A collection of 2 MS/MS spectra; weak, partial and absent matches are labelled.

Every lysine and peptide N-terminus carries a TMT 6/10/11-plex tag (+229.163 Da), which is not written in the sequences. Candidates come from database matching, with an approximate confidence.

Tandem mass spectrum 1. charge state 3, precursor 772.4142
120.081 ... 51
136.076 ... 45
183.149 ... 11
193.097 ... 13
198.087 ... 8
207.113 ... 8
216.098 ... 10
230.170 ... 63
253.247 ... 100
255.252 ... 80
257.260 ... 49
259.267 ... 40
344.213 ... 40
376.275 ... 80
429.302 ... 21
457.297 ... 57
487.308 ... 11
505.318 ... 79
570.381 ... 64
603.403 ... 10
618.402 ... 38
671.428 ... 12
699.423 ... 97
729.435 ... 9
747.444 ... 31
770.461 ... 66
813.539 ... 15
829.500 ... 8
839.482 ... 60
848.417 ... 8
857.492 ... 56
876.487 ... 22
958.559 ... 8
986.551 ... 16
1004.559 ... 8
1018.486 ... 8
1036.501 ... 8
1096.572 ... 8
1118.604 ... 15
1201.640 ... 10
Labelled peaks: 376.275: y(1) +K, 505.318: y(2) +E, 618.402: y(3) +I, 747.444: y(4) +E, 876.487: y(5) +E, 1096.572: y(7) +GY, 344.213: b(1) +N, 457.297: b(2) +I, 570.381: b(3) +L, 699.423: b(4) +E, 770.461: b(5) +A, 857.492: b(6) +S, 1004.559: b(7) +F, 1118.604: b(8) +N, 487.308: y(2)-H2O, 729.435: y(4)-H2O, 839.482: b(6)-H2O, 986.551: b(7)-H2O, 1201.640: b(9)-H2O, 429.302: a(2), 671.428: a(4), 829.500: a(6), 198.087: internal NT-H2O, 216.098: internal NT, 120.081: imm F, 136.076: imm Y, 230.170: tag ion
Possible identities:
* NILEASFNTGYEEIEK, probability 0.75

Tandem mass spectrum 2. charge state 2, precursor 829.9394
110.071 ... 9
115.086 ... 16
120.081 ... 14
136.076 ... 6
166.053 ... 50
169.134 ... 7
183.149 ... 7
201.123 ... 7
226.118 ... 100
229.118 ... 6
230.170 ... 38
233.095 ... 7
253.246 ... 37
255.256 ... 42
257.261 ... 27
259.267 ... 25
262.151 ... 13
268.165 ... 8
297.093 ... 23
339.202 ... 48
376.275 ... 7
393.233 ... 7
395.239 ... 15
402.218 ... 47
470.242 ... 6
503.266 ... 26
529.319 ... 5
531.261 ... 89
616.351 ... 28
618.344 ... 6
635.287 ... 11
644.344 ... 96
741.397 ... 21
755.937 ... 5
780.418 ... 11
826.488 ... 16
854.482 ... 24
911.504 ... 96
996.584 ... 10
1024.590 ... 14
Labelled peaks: 166.053: y(1) +M(+15.99), 297.093: y(2) +M, 635.287: y(5) +PQL, 402.218: b(2) +GD, 531.261: b(3) +E, 644.344: b(4) +L, 741.397: b(5) +P, 854.482: b(6) +L, 911.504: b(7) +G, 1024.590: b(8) +I, 233.095: y(2)-CH4SO, 503.266: a(3), 616.351: a(4), 826.488: a(6), 226.118: internal PQ, 268.165: internal PLG, 339.202: internal IPQ, 470.242: internal PQLM, 230.170: tag ion
Possible identities:
* GDELPLGIPQLMM(+15.99), probability 0.80
* GDELPLGIPQLM(+15.99)M, probability 0.15

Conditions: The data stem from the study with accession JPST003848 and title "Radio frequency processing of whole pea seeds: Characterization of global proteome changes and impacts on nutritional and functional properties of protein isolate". The biological source of the sample is Lathyrus oleraceus subsp. oleraceus. Proteins were digested with trypsin. The peptides were measured on Q Exactive.